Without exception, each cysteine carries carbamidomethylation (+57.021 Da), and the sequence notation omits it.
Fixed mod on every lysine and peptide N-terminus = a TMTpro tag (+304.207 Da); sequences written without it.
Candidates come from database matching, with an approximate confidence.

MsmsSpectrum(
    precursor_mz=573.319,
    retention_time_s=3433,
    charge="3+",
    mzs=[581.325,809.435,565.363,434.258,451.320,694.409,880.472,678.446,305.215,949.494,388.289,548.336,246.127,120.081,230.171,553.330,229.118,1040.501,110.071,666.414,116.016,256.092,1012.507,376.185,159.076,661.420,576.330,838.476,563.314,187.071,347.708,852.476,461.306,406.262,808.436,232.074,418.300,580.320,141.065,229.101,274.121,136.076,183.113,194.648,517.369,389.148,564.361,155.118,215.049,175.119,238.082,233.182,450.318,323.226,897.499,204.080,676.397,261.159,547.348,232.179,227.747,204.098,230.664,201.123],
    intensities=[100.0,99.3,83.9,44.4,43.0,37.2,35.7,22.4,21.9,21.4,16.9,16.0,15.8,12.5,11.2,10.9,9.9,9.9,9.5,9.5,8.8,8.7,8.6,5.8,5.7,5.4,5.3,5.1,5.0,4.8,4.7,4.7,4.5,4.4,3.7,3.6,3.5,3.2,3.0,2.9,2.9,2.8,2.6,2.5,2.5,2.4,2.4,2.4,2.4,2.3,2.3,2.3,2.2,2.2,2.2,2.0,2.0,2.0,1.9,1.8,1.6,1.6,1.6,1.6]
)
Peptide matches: {"EFIDACLNK": 0.99}
Monoisotopic mass: 1716.9366 Da; Matched intensity: 81%; Cleavages seen: 8 of 8; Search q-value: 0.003; Species: Homo sapiens; Order taken from the database: none
Annotation: immonium F at 120.08; internal-DA-CO at 159.08; internal-DA at 187.07; internal-ID-CO at 201.12; internal-AC-CO at 204.08; internal-ID at 229.12; internal-AC at 232.07; internal-CL-CO at 246.13; internal-FI at 261.16; internal-CL at 274.12; intact tag at 305.22; internal-FID at 376.19; a1+ at 406.26; b1+ at 434.26; y1+ at 451.32; y2-H2O+ at 547.35; y2-NH3+ at 548.34; a2+ at 553.33; b2-H2O+ at 563.31; y2+ at 565.36; b2+ at 581.33; y3-NH3+ at 661.42; a3+ at 666.41; b3-H2O+ at 676.40; y3+ at 678.45; b3+ at 694.41; b4+ at 809.44; y4+ at 838.48; a5+ at 852.48; b5+ at 880.47; a6+ at 1012.51; b6+ at 1040.50

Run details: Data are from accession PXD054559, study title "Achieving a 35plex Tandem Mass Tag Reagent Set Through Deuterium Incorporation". Sample: Homo sapiens. Sample details: material: cells. The proteins had been digested by trypsin. Fragmentation technique: HCD.